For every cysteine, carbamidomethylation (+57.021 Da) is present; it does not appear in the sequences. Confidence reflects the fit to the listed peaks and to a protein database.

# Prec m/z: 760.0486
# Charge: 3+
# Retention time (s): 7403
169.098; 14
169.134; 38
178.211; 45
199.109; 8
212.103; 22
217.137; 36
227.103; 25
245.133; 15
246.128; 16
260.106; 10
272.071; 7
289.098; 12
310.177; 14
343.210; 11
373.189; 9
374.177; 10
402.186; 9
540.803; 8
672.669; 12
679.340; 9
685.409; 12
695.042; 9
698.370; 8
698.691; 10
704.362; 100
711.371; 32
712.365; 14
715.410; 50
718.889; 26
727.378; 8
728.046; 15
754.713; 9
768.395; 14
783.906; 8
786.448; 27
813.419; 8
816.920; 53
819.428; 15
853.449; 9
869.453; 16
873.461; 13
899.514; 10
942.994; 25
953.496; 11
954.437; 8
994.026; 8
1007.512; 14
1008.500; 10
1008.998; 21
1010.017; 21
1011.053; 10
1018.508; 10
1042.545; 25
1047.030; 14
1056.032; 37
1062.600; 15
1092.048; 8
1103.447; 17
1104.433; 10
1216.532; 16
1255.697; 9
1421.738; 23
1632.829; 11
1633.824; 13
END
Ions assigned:
ion	m/z
y14 2+	816.920
a2	217.137
y12 2+	711.371
y12	1421.738
y17-NH3 2+	1008.998
b2	245.133
y9-H2O	1062.600
y13 2+	768.395
y2	310.177
y14 13C	1633.824
y15 2+	873.461
y14	1632.829
y17-H2O 2+	1008.500
y7	853.449
b3	373.189
y9 2+	540.803
Candidate peptides:
* LMQCLPNPEDVKMALEVYK	99%
Precursor error: +1.4 ppm
Backbone bonds with an ion: 9 of 18
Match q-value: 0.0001

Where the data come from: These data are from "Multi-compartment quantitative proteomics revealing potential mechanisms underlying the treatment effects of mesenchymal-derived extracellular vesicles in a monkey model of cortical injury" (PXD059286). The sample comes from Macaca mulatta. Conditions of this sample: material: depleted plasma; health: cortical injury of primary motor cortex; time: 14 days after injury (before second infusion). Protein digestion was performed with trypsin. The mass spectrometer used was Orbitrap Fusion Lumos, with HCD as the fragmentation method.